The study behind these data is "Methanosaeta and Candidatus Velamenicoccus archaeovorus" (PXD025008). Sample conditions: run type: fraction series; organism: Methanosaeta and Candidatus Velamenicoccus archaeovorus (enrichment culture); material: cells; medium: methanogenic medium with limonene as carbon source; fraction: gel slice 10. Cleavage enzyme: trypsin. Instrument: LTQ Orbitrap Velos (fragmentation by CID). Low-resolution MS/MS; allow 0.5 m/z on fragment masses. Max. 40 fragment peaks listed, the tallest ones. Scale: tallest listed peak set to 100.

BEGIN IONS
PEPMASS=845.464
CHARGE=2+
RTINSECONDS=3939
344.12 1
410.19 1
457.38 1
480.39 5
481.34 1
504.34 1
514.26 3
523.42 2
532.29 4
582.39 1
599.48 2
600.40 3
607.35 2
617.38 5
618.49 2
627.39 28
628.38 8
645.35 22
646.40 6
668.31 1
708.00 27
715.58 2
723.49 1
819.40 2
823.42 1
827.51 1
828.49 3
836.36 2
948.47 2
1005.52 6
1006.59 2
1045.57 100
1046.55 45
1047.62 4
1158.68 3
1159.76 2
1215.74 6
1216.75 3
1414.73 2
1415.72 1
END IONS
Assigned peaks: 1045.57: y9; 1158.68: y10; 532.29: b5; 645.35: b6; 599.48: y11-H2O++; 627.39: b6-H2O; 617.38: a6; 646.40: b6 13C; 1046.55: y9 13C; 1159.76: y10 13C
Interpretation: LFTLGIPPQYLNDAK
How sure: 0.90
Calculated monoisotopic mass: 1688.9138 Da; Bonds covered: 2 of 14; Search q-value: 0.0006; Order taken from the database: L1-G5, P7-K15